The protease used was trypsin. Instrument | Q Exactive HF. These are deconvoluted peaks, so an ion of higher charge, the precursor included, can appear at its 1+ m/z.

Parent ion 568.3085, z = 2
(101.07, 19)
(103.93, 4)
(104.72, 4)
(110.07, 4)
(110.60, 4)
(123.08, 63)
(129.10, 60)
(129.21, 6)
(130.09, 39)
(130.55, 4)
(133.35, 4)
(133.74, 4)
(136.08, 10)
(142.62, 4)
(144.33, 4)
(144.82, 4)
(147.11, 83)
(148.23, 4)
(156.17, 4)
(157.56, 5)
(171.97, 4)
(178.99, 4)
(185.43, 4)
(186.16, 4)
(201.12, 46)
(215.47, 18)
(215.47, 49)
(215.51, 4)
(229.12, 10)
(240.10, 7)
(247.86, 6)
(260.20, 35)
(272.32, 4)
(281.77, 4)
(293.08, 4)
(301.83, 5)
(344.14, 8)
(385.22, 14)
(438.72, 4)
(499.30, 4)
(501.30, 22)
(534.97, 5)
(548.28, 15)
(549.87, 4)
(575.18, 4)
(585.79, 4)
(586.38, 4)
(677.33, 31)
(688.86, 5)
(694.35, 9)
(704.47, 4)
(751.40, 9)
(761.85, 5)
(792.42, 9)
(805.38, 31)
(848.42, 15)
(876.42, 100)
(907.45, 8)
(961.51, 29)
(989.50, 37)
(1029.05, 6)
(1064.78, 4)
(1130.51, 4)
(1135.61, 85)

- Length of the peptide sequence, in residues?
  A total of 9 residues.

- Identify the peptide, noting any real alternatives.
  RLDYEQALK
Chance of being right: 99%

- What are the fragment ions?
  101.07 immonium Q | 129.10 y1-18 | 130.09 y1-17 | 136.08 immonium Y | 147.11 y1 | 201.12 internal LD-28 | 229.12 internal LD | 260.20 y2 | 385.22 b3 | 438.72 b7^2 | 548.28 b4 | 677.33 b5 | 751.40 y6 | 805.38 b6 | 848.42 a7 | 876.42 b7 | 961.51 a8 | 989.50 b8 | 1135.61 precursor

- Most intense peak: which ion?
  The m/z 876.42 peak is b7, meaning the first 7 residues (RLDYEQA), charge 1+.

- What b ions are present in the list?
  b3, b4, b5, b6, b7 and b8.

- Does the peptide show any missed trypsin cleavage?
  The number of missed sites is 1: after R1.